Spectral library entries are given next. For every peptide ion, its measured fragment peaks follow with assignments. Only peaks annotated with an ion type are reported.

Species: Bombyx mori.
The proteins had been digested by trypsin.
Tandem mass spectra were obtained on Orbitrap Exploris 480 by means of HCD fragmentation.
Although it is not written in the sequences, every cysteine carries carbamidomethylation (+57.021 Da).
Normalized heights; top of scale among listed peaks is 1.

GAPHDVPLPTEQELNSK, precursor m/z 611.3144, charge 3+
-----
312.16[0.246] "internal DVP"
337.67[0.504] "b7++"
348.19[0.241] "y3"
350.15[0.318] "internal PHD"
449.22[0.365] "internal PHDV"
461.27[0.222] "y4"
478.20[0.292] "b5"
523.27[0.324] "y9++"
577.27[1.000] "b6"
590.32[0.222] "y5"
718.37[0.304] "y6"
787.41[0.545] "b8"
847.42[0.347] "y7"
948.47[0.387] "y8"
1027.50[0.238] "y9-H2O"
1045.52[0.473] "y9"
-----
Certainty: near certain

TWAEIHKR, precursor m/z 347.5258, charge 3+
-----
110.07[0.808] "Imm-H"
112.09[0.092] "Imm-R-NH3"
158.09[0.170] "y1-NH3"
159.09[0.241] "Imm-W"
175.12[1.000] "y1"
220.64[0.098] "y3++"
260.14[0.189] "a2"
277.18[0.158] "y4++"
288.14[0.094] "b2"
303.21[0.192] "y2"
377.22[0.252] "y6++"
440.27[0.213] "y3"
451.23[0.128] "internal AEIH"
553.36[0.224] "y4"
682.40[0.117] "y5"
753.44[0.107] "y6"
-----
Certainty: near certain

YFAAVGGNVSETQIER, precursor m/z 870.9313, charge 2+
-----
175.12[0.195] "y1"
219.11[0.058] "internal FA"
242.15[0.065] "internal QI"
271.14[0.068] "internal GNV"
283.14[0.313] "a2"
290.15[0.118] "internal FAA"
304.16[0.039] "y2"
311.14[0.298] "b2"
328.16[0.033] "internal VGGN"
354.18[0.031] "a3"
382.18[0.505] "b3"
389.22[0.040] "internal FAAV"
425.22[0.065] "a4"
453.21[0.172] "b4"
646.35[0.075] "y5"
775.39[0.049] "y6"
862.43[0.259] "y7"
961.50[0.091] "y8"
1075.54[0.078] "y9"
1132.56[0.201] "y10"
1189.58[1.000] "y11"
1288.65[0.338] "y12"
1359.67[0.184] "y13"
1430.73[0.132] "y14"
-----
Certainty: near certain

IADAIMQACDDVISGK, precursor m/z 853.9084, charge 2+
-----
157.13[0.245] "a2"
185.13[0.301] "b2"
186.12[0.060] "y2-H2O"
187.07[0.095] "internal AD"
204.13[0.162] "y2"
258.11[0.289] "internal ADA"
260.11[0.093] "internal MQ"
291.17[0.532] "y3"
300.16[0.944] "b3"
316.17[0.058] "internal AIM"
331.14[0.051] "internal MQA"
343.20[0.360] "a4"
371.19[1.000] "b4"
391.09[0.059] "internal CDD"
404.25[0.305] "y4"
431.20[0.071] "internal DAIM"
456.28[0.177] "a5"
484.28[0.170] "b5"
490.16[0.097] "internal CDDV"
503.32[0.132] "y5"
618.35[0.140] "y6"
733.38[0.110] "y7"
893.41[0.319] "y8"
964.44[0.544] "y9"
1074.49[0.093] "y10-H2O"
1075.48[0.266] "y10-NH3"
1092.50[0.325] "y10"
1223.54[0.896] "y11"
1336.63[0.172] "y12"
1407.66[0.048] "y13"
1522.68[0.081] "y14"
-----
Certainty: near certain

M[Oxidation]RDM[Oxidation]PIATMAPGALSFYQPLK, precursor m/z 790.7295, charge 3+
-----
183.15[0.323] "internal PI-CO"
198.12[0.063] "internal QP-CO"
205.10[0.075] "internal TM-CO"
211.14[0.135] "internal PI"
226.12[0.635] "internal QP"
233.10[0.084] "internal TM"
260.20[0.081] "y2"
283.61[0.099] "b4++"
292.13[0.110] "internal YQ"
339.20[0.194] "internal QPL"
357.25[0.656] "y3"
388.68[0.189] "b6++"
424.19[0.163] "b7++"
426.24[0.079] "internal PGALS"
465.71[0.416] "b8-H2O++"
467.30[0.089] "y4-H2O"
468.28[0.167] "y4-NH3"
474.72[0.415] "b8++"
485.31[0.087] "y4"
531.23[0.080] "b9-H2O++"
540.24[0.057] "b9++"
566.21[0.276] "b4"
573.31[0.068] "internal PGALSF"
575.76[0.071] "b10++"
610.84[0.327] "y11++"
648.37[0.189] "y5"
748.35[0.066] "a6"
753.39[0.069] "y14-H2O++"
776.34[0.157] "b6"
783.38[0.063] "b7-CH4SO"
795.44[0.214] "y6"
847.38[0.232] "b7"
882.47[0.570] "y7"
930.42[0.389] "b8-H2O"
948.43[0.439] "b8"
995.55[0.307] "y8"
1015.47[0.133] "b9-CH4SO"
1066.60[0.134] "y9"
1079.47[0.170] "b9"
1086.51[0.385] "b10-CH4SO"
1122.51[0.144] "a10"
1123.62[0.327] "y10"
1150.51[0.446] "b10"
1203.65[0.051] "y11-NH3"
1220.67[1.000] "y11"
1291.71[0.116] "y12"
-----
Certainty: near certain